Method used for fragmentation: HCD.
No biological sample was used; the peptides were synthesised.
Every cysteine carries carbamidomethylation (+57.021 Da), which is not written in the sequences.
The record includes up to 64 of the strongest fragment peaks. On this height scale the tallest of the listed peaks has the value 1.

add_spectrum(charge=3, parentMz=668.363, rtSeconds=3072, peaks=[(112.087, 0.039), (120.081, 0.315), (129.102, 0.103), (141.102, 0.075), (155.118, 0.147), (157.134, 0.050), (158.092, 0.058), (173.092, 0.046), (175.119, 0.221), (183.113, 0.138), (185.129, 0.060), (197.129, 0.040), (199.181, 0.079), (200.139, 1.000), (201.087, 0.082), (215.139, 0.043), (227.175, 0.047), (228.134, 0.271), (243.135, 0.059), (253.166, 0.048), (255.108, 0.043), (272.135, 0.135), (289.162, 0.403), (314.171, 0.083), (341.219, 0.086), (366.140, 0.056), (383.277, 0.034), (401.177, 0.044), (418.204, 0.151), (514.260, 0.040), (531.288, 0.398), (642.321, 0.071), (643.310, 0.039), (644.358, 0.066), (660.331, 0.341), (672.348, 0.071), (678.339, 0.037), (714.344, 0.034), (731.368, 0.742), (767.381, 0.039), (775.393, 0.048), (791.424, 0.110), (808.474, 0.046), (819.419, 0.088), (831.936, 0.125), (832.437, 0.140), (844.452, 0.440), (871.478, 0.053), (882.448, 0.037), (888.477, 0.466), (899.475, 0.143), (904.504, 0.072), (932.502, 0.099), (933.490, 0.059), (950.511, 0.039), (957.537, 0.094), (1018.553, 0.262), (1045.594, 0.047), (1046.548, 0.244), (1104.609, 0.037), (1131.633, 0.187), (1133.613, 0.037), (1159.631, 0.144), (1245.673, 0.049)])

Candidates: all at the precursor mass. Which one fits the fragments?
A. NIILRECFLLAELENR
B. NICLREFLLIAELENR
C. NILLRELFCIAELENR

A fits best.

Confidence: 99%
Peak annotations:
y1: 175.12
y2: 289.16
y3: 418.20
y4: 531.29
y5: 660.33
y6: 731.37
y7: 844.45
y8: 957.54
y9: 1104.61
y12^2+: 775.39
y13^2+: 831.94
y14^2+: 888.48
b2: 228.13
b3: 341.22
b7: 899.48
b8: 1046.55
b9: 1159.63
y1-NH3: 158.09
y2-NH3: 272.14
y3-NH3: 401.18
y4-NH3: 514.26
y5-H2O: 642.32
y5-NH3: 643.31
y6-NH3: 714.34
b7-NH3: 882.45
a2: 200.14
a7: 871.48
a8: 1018.55
a9: 1131.63
int LA-CO: 157.13
int AE-CO: 173.09
int LA: 185.13
int II-CO: 199.18
int AE: 201.09
int EL-CO: 215.14
int II: 227.18
int EL: 243.14
int LAE: 314.17
int ILR: 383.28
imm. R-NH3: 112.09
imm. F: 120.08
y13^2+ isotope: 832.44